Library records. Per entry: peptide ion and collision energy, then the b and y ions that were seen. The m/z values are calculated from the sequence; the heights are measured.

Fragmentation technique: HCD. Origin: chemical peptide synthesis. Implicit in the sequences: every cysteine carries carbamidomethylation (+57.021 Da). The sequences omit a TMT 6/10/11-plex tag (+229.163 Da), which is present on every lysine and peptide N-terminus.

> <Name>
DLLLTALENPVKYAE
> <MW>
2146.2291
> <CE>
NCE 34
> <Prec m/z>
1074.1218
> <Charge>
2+
m/e,RA,Ion
345.1971,54,b_1
458.2812,63,b_2
571.3653,100,b_3
684.4493,63,b_4
739.4188,35,y_4
785.4970,36,b_5
856.5341,33,b_6
883.5450,47,b_12(2+)
935.5400,51,y_6
965.0767,25,b_13(2+)
969.6182,22,b_7
1000.5953,18,b_14(2+)
1049.5829,25,y_7
1098.6608,23,b_8
1178.6255,17,y_8
1212.7037,22,b_9
1291.7096,15,y_9
1309.7565,2,b_10
1362.7467,14,y_10
1408.8250,3,b_11
1463.7943,19,y_11
1576.8784,10,y_12
1689.9624,4,y_13
1803.0465,2,y_14
//

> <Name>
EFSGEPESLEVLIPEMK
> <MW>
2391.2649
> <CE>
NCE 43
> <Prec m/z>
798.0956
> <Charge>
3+
m/e,RA,Ion
359.2128,8,b_1
367.2094,4,y_4(2+)
376.2757,26,y_1
506.2812,5,b_2
507.3162,24,y_2
593.3132,7,b_3
636.3588,9,y_3
650.3347,10,b_4
733.4116,64,y_4
779.3773,100,b_5
846.4957,6,y_5
876.4301,2,b_6
1005.4727,11,b_7
1092.5046,14,b_8
1205.5887,3,b_9
1334.6313,7,b_10
//

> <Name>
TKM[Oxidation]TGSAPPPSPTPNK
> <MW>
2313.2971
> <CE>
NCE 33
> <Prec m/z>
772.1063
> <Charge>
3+
m/e,RA,Ion
294.1894,8,y_3(2+)
376.2757,4,y_1
393.2396,5,y_5(2+)
485.2820,6,y_7(2+)
490.3187,1,y_2
497.2938,1,b_5(2+)
533.8083,49,y_8(2+)
540.8098,11,b_6(2+)
576.3284,76,b_7(2+)
582.3347,100,y_9(2+)
587.3714,24,y_3
617.8533,3,y_10(2+)
624.8547,23,b_8(2+)
673.3812,2,b_9(2+)
688.4191,2,y_4
765.4235,5,b_11(2+)
785.4719,16,y_5
864.4738,1,b_13(2+)
872.5039,5,y_6
969.5566,14,y_7
1066.6094,14,y_8
1080.6123,5,b_6
1151.6494,16,b_7
1163.6622,5,y_9
//